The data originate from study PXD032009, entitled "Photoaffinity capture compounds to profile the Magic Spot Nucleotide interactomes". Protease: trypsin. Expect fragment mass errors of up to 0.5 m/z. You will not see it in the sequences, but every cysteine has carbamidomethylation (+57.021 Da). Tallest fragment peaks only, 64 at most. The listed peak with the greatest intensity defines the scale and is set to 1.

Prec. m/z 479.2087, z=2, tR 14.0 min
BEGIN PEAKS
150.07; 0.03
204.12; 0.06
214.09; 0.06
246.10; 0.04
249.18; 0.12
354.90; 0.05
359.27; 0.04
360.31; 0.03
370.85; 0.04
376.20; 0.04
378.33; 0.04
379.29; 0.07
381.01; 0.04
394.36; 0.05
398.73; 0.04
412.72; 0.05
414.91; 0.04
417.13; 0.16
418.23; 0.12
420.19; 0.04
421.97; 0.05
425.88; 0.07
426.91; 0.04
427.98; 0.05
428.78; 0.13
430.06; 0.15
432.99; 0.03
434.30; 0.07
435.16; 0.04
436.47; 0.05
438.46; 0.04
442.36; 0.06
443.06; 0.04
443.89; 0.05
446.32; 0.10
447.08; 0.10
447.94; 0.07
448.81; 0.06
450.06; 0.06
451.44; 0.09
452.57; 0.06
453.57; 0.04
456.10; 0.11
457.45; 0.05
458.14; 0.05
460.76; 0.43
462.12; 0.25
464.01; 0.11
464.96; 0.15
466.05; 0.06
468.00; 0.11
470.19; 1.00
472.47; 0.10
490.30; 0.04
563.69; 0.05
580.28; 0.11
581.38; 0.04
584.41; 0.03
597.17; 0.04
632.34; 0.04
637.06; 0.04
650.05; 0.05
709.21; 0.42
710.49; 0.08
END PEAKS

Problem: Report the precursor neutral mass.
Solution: That works out to 956.403 Da: (m/z − 1.00728) × 2.

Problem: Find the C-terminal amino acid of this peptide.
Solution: Arginine (R).

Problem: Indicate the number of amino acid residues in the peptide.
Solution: Number of residues: 8.

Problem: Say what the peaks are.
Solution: 246.10 -> y2+ +AR, 417.13 -> y4+ +GN, 580.28 -> y5+ +Y, 709.21 -> y6+ +E, 428.78 -> y7++ +M(ox), 249.18 -> b2+ +TM(ox), 470.19 -> parent-H2O++, 581.38 -> y5+ iso1

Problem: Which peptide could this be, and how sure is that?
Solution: TM(ox)EYGNAR, 0.99

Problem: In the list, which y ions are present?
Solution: y2, y4, y5, y6 and y7.

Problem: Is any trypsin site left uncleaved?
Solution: None.

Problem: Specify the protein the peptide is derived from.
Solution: Oligopeptide transport ATP-binding protein OppD (oppD, P76027, Escherichia coli), residues 247 to 254.

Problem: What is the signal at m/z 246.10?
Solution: The annotation at m/z 246.10 is y2+, which stands for the last 2 residues (AR), charge 1+.